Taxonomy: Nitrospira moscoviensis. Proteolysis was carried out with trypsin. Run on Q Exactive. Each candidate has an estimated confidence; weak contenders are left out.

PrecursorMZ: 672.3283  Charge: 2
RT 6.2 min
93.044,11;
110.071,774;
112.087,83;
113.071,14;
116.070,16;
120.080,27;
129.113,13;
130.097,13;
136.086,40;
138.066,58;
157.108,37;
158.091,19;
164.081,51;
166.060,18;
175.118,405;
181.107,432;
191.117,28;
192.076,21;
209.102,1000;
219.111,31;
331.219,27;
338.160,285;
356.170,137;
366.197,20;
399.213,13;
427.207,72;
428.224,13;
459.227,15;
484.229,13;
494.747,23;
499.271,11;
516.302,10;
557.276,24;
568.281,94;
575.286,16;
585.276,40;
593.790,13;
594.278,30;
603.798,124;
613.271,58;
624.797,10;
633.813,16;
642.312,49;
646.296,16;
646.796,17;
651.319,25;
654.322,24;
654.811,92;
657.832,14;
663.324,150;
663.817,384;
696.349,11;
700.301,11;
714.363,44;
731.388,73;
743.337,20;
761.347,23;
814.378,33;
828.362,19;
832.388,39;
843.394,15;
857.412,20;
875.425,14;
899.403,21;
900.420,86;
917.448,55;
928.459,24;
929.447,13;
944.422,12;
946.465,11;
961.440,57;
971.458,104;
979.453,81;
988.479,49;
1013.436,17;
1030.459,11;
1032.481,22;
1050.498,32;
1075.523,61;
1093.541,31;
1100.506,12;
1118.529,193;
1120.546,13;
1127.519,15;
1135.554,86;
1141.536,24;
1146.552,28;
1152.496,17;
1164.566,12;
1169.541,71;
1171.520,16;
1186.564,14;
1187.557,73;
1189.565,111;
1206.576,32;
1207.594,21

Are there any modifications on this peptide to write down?
Modifications to report: none.

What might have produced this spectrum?
HAFAGESQANRR
Posterior probability: 99%

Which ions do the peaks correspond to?
110.071: imm H, 112.087: imm R-NH3, 120.080: imm F, 129.113: imm R, 157.108: y1-H2O, 158.091: y1-NH3, 175.118: y1, 181.107: a2, 191.117: int(AF-CO), 209.102: b2, 219.111: int(AF), 331.219: y2, 338.160: b3-H2O, 356.170: b3, 366.197: y6 2+, 399.213: a4, 427.207: b4, 459.227: y8 2+, 484.229: b5, 494.747: y9 2+, 499.271: y4-NH3, 516.302: y4, 568.281: y10 2+, 585.276: b11 2+, 603.798: y11 2+, 613.271: b6, 663.324: prec-H2O 2+, 663.817: prec-NH3 2+, 700.301: b7, 714.363: y6-NH3, 731.388: y6, 828.362: b8, 843.394: y7-NH3, 899.403: b9, 900.420: y8-NH3, 917.448: y8, 971.458: y9-NH3, 988.479: y9, 1013.436: b10, 1118.529: y10-NH3, 1135.554: y10, 1169.541: b11, 1189.565: y11-NH3

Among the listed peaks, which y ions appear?
y1, y2, y4, y6, y8, y9, y10 and y11.

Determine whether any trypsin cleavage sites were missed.
1 in total, after R11.

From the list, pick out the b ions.
b2, b3, b4, b5, b6, b7, b8, b9, b10 and b11.

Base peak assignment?
m/z 209.102 corresponds to b2, i.e. the first 2 residues (HA), charge 1+.